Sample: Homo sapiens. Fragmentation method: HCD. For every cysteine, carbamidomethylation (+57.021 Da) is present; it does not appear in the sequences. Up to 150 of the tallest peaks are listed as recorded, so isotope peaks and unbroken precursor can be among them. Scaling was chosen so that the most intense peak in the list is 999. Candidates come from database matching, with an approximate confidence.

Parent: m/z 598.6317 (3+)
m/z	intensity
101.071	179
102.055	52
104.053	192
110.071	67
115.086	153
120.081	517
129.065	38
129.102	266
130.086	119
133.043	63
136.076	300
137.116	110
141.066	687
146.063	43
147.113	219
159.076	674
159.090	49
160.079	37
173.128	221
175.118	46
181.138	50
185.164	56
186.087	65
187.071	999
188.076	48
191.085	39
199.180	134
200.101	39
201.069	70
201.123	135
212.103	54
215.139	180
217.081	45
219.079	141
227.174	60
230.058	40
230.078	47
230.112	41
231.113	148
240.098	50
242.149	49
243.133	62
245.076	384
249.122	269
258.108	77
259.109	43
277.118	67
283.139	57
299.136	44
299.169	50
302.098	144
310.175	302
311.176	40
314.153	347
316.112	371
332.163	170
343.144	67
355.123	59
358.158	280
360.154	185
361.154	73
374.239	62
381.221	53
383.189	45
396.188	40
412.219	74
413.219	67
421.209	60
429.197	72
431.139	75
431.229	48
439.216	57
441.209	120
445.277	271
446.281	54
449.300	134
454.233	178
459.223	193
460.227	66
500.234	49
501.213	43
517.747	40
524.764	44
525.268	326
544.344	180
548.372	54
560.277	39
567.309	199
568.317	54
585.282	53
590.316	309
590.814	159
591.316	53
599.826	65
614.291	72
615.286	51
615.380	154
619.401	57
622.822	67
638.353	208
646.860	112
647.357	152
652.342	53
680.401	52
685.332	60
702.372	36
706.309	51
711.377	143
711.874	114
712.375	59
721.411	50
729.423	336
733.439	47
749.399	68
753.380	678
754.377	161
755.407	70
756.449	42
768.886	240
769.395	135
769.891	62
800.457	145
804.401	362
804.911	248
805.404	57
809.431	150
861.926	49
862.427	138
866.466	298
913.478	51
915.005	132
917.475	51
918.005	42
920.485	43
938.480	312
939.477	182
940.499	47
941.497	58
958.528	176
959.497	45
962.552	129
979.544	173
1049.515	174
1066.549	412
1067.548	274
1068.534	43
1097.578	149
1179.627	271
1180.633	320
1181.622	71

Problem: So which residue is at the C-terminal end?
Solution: Lysine, symbol K.

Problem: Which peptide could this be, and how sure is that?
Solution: ADADEILQEEIKEYK, very high, 99%

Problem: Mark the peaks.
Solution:
101.071	imm. Q
102.055	imm. E
129.102	y(1)-H2O
130.086	y(1)-NH3
136.076	imm. Y
147.113	y(1)
159.076	a(2)
160.079	a(2) iso1
187.071	b(2)
188.076	b(2) iso1
230.112	a(3)
240.098	b(3)-H2O
258.108	b(3)
302.098	internal DAD
310.175	y(2)
311.176	y(2) iso1
316.112	internal ADE
355.123	b(4)-H2O
358.158	internal DEI
421.209	y(3)-H2O
429.197	internal ADEI
431.139	internal DADE
439.216	y(3)
500.234	internal LQEE
524.764	y(8)-H2O(2+)
525.268	y(8)-NH3(2+)
567.309	y(4)
568.317	y(4) iso1
590.316	y(9)(2+)
590.814	y(9)(2+) iso1
591.316	y(9)(2+) iso2
638.353	y(10)-NH3(2+)
646.860	y(10)(2+)
647.357	y(10)(2+) iso1
680.401	y(5)
702.372	y(11)-H2O(2+)
711.377	y(11)(2+)
711.874	y(11)(2+) iso1
712.375	y(11)(2+) iso2
768.886	y(12)(2+)
804.401	y(13)(2+)
809.431	y(6)
861.926	y(14)(2+)
920.485	y(7)-H2O
938.480	y(7)
939.477	y(7) iso1
1049.515	y(8)-NH3
1066.549	y(8)
1067.548	y(8) iso1
1179.627	y(9)
1180.633	y(9) iso1

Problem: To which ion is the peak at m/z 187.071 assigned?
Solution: m/z 187.071, ion b(2), the first 2 residues (AD), charge 1+.

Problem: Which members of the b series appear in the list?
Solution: b2 and b3.

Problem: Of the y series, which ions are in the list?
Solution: y1, y2, y3, y4, y5, y6, y7, y8, y9, y10, y11, y12, y13 and y14.

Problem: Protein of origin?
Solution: E3 ubiquitin-protein ligase BRE1B (RNF40, O75150), residues 929 to 943.